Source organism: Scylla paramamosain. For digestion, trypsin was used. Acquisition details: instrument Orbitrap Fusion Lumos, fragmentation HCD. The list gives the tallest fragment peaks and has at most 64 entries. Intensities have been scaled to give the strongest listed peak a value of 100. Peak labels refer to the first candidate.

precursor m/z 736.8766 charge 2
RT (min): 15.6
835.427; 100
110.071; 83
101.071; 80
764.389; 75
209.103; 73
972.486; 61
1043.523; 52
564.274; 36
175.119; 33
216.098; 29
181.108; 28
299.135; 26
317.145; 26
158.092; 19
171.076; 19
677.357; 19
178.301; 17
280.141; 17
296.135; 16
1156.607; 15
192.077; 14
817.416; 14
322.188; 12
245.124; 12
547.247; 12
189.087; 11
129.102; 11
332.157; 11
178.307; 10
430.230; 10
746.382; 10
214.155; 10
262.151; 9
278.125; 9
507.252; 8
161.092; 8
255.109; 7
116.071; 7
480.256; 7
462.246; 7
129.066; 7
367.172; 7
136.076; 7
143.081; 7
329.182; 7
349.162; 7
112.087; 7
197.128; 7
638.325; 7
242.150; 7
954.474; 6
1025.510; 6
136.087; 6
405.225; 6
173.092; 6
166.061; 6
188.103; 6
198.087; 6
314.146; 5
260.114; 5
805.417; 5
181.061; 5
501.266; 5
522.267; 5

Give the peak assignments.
[(101.07, "immonium Q"), (110.07, "immonium H"), (112.09, "immonium R-NH3"), (158.09, "y1-NH3"), (161.09, "a2"), (171.08, "b2-H2O"), (175.12, "y1"), (181.11, "int(AH-CO)"), (188.10, "int(SQ-CO)"), (189.09, "b2"), (198.09, "int(SQ-H2O)"), (209.10, "int(AH)"), (214.16, "int(QL-CO)"), (216.10, "int(SQ)"), (242.15, "int(QL)"), (245.12, "y2-NH3"), (262.15, "y2"), (278.13, "int(HAS-H2O)"), (280.14, "int(AHA)"), (296.14, "int(HAS)"), (299.14, "b3-H2O"), (317.15, "b3"), (322.19, "int(LAH)"), (329.18, "int(SQL)"), (332.16, "y3-NH3"), (367.17, "int(AHAS)"), (430.23, "b4"), (501.27, "b5"), (507.25, "y5"), (522.27, "y11++"), (547.25, "y6-NH3"), (564.27, "y6"), (638.33, "b6"), (677.36, "y7"), (746.38, "y8-H2O"), (764.39, "y8"), (817.42, "y9-H2O"), (835.43, "y9"), (954.47, "y10-H2O"), (972.49, "y10"), (1025.51, "y11-H2O"), (1043.52, "y11"), (1156.61, "y12")]

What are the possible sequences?
1) TSQLAHASIGGTSSR 0.99